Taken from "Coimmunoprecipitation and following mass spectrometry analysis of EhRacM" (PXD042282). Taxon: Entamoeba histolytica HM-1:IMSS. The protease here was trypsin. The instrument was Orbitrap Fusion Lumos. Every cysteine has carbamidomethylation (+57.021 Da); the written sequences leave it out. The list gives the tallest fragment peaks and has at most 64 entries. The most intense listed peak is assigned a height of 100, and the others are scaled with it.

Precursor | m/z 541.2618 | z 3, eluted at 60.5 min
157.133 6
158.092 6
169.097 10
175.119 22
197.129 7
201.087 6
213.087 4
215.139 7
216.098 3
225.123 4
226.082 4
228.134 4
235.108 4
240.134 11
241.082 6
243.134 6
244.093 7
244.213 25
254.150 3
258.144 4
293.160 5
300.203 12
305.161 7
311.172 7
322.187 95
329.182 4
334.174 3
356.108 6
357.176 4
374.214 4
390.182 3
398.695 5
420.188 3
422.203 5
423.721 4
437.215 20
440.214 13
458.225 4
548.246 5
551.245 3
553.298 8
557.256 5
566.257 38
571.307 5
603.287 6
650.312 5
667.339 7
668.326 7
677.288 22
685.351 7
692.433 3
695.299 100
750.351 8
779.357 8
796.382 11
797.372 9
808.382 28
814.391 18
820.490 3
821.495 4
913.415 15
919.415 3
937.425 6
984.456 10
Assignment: EKAELNELEEDFR
Confidence: 0.99
Modified residues: none | Molecular formula: C69H108N18O27 | Precursor error: +0.3 ppm | Cleavages seen: 11 of 12 | Source protein: Antigen (EHI_004370, C4LYQ0) | Position in protein: 213-225 | Species: Entamoeba histolytica | Residues whose order the peaks leave open: E1-K2
Annotation:
ion	m/z
y1-NH3	158.092
y1	175.119
internal-AE	201.087
internal-EL-CO	215.139
internal-NE-CO	216.098
internal-EL-H2O	225.123
internal-NE-H2O	226.082
internal-LN	228.134
b2-H2O	240.134
internal-EL	243.134
internal-NE	244.093
b2	258.144
y2-NH3	305.161
b3-H2O	311.172
y2	322.187
b3	329.182
b6-H2O(2+)	334.174
internal-ELN	357.176
b7-H2O(2+)	398.695
y3-NH3	420.188
y3	437.215
b4-H2O	440.214
b4	458.225
y4-H2O	548.246
b5-H2O	553.298
y4	566.257
b5	571.307
b6-H2O	667.339
b6-NH3	668.326
y5-H2O	677.288
b6	685.351
y5	695.299
b7-H2O	796.382
b7-NH3	797.372
y6	808.382
b7	814.391
y7-H2O	919.415
y7	937.425